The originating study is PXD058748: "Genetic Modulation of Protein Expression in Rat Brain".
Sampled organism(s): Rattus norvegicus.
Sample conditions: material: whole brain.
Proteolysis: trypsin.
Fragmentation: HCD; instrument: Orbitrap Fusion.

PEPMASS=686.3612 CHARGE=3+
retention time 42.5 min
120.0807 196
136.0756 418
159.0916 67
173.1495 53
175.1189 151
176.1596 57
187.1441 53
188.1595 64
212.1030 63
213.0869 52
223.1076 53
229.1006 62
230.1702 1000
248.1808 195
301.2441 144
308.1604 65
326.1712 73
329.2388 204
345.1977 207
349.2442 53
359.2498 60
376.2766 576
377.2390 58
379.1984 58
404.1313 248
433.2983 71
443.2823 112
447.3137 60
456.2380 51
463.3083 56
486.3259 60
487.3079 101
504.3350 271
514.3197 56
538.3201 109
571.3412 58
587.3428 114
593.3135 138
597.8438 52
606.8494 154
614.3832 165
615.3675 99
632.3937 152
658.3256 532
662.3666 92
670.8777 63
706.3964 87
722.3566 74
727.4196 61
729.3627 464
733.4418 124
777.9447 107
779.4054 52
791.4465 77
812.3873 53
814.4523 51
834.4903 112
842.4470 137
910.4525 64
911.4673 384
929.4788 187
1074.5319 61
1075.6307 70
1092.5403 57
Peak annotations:
- y1, 376.2766
- y2, 504.3350
- y3, 632.3937
- y4, 733.4418
- y5, 834.4903
- b1, 345.1977
- b4, 658.3256
- b5, 729.3627
- b6, 842.4470
- b7, 929.4788
- b8, 1092.5403
- y1-NH3, 359.2498
- y2-H2O, 486.3259
- y2-NH3, 487.3079
- y3-H2O, 614.3832
- y3-NH3, 615.3675
- b7-H2O, 911.4673
- b8-H2O, 1074.5319
- a6, 814.4523
- immonium Y, 136.0756
- whole tag, 230.1702
Rank 1: (+229.16)-DPTDALSYMTTQQK(+229.16) (firm)
Mods: a TMT 6/10/11-plex tag on the N-terminus and a TMT 6/10/11-plex tag on K14
Elemental formula: C83[13C]8H147N19[15N]2O30S
Calculated mass: 2056.0553 Da
Intensity explained: 58%
Bonds covered: 11 of 13
Observed mass: 2056.062 Da
Stretches of unproven order: P2-D4